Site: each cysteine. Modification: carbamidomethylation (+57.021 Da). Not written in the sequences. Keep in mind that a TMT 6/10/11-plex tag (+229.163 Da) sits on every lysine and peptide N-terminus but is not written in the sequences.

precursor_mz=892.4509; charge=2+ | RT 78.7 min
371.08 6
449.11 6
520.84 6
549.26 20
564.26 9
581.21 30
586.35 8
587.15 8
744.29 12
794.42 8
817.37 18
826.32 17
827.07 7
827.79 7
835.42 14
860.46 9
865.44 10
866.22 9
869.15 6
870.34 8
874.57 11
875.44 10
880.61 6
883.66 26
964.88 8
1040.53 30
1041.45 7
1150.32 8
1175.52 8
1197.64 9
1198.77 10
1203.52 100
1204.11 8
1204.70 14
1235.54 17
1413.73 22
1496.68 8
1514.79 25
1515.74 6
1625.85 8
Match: GFDGSTVFYPLTHN (99%)
Modified residues: only the fixed ones; Elemental formula: C80[13C]4H119N18[15N]O24; Calculated monoisotopic mass: 1782.8780 Da; Share of listed intensity explained: 68%; Bonds covered: 7 of 13; Precursor neutral mass: 1782.887 Da; Stretches of unproven order: G1-D3, G4-T6, V7-F8, P10-L11
Fragment annotation: {"371.08": "y(3)", "581.21": "y(5)", "744.29": "y(6)", "1235.54": "y(11)", "549.26": "b(3)", "794.42": "b(6)", "1040.53": "b(8)", "1203.52": "b(9)", "1413.73": "b(11)", "1514.79": "b(12)", "826.32": "b(13)(2+)", "564.26": "y(5)-NH3", "1496.68": "b(12)-H2O", "817.37": "b(13)-H2O(2+)", "865.44": "a(7)", "1175.52": "a(9)", "883.66": "parent-H2O(2+)", "1041.45": "b(8) iso1", "1515.74": "b(12) iso1"}

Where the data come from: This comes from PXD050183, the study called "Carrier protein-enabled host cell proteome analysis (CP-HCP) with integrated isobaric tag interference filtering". Sample organism: Escherichia coli. Conditions of this sample: strain: DH5-alpha; material: cell lysate digest; medium: LB broth. Protein digestion was performed with trypsin. These are CID spectra acquired on Orbitrap Fusion. MS2 resolution: low (0.5 m/z tolerance).